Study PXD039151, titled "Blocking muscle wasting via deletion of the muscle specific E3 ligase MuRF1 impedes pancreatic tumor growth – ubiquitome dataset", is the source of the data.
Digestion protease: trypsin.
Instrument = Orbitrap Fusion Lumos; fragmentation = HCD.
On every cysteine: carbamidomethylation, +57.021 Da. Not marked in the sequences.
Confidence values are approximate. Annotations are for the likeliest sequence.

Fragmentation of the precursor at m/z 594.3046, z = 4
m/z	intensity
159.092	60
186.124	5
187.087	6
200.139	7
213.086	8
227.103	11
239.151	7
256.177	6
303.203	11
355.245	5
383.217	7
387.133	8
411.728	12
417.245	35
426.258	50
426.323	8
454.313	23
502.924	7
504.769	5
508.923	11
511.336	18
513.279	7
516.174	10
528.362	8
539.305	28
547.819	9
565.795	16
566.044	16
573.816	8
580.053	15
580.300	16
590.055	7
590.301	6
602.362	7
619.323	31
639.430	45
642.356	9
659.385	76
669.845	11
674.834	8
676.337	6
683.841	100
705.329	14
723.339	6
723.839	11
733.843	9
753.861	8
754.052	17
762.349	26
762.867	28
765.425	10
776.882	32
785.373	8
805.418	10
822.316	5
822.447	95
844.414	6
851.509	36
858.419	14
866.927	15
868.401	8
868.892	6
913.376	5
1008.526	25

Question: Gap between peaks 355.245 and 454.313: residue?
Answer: Gap 99.068: valine (V), residue mass 99.068.

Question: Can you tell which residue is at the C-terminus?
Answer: Lysine, symbol K.

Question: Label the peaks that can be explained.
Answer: y3+ +GVK (303.203), y4+ +N (417.245), y5+ +K(gg) (659.385), y6+ +Y (822.447), y6++ (411.728), y7+ +W (1008.526), y7++ (504.769), y11++ (762.349), b2+ +VR (256.177), b3+ +V (355.245), b4+ +V (454.313), b5+ +G (511.336), b6+ +K (639.430), b8+ +PD (851.509), b8++ (426.258), b10++ +PE (539.305), b11++ +C (619.323), b12++ +E (683.841), b13++ +W (776.882), b14++ +Y (858.419), y5-NH3+ (642.356), y6-NH3+ (805.418), b2-NH3+ (239.151), b12-H2O++ (674.834), p-NH3++++ (590.055), int. GK (186.124), int. PD (213.086), int. PE (227.103), int. PEC (387.133), int. K(gg)NGV (513.279), int. PECE (516.174), imm W (159.092), p-NH3++++ isotope (590.301)

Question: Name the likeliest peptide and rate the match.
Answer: VRVVGKPDPECEWYK(gg)NGVK
How sure: 85%
Other possibilities: VRVVGKPDPECEWYKNGVK(gg) (prob. 15%)

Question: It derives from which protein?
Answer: Titin (Ttn, A2ASS6), residues 2105 to 2123.

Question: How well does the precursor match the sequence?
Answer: Using the theoretical m/z of 594.3048, one obtains an error of -0.3 ppm.

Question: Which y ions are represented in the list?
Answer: y3, y4, y5, y6, y7 and y11.

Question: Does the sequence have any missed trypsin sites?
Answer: 1 found, after R2.